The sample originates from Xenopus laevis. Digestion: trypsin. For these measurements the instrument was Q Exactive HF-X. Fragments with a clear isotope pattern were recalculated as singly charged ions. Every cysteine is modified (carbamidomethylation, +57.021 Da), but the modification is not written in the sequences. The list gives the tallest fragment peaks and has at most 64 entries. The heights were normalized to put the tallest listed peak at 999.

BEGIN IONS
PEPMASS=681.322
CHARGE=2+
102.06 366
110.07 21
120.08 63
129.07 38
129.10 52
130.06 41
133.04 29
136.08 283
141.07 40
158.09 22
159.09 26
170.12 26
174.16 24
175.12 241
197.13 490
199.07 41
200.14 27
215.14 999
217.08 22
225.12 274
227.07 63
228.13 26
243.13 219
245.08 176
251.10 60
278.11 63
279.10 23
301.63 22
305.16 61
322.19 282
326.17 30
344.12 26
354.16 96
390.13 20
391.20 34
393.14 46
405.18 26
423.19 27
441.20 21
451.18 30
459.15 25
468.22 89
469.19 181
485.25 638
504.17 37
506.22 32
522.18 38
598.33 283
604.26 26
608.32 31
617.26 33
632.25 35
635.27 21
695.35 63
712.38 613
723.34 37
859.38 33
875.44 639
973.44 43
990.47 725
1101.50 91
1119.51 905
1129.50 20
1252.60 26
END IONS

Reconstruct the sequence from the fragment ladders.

Precursor m/z 681.322 at 2+ works out to 1360.629 Da neutral mass.

y series from the C-terminal end, starting value H2O + H+ (19.018):
y1 175.12: +156.10 = R
y2 322.19: +147.07 = F
y3 485.25: +163.06 = Y
y4 598.33: +113.08 = L/I
y5 712.38: +114.05 = N
y6 875.44: +163.06 = Y
y7 990.47: +115.03 = D
y8 1119.51: +129.04 = E
Final y -> MH+: 242.13 = possibly E + L/I, or K + N (order not shown)

Together the steps give (242.13 Da)EDYNLYFR, with each open stretch written as its mass. I and L are not distinguished.

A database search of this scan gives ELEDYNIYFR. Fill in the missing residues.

Gap 242.13 -> EL (242.127)
Peptide mass: 1360.630 Da (calculated).

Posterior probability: 99%
Fragment matches:
a1	102.06
F immonium	120.08
Y immonium	136.08
y1-NH3	158.09
y1	175.12
internal NI-CO	200.14
a2	215.14
internal ED-CO	217.08
b2-H2O	225.12
internal ED-H2O	227.07
internal NI	228.13
b2	243.13
internal ED	245.08
internal DY-CO	251.10
internal YN	278.11
internal DY	279.10
y2-NH3	305.16
y2	322.19
b3-H2O	354.16
internal YNI	391.20
internal DYN	393.14
y3-NH3	468.22
b4-H2O	469.19
y3	485.25
internal DYNI	506.22
internal EDYN	522.18
y4	598.33
b5-H2O	632.25
y5-NH3	695.35
y5	712.38
b7-H2O	859.38
y6	875.44
y7-NH3	973.44
y7	990.47
y8-H2O	1101.50
y8	1119.51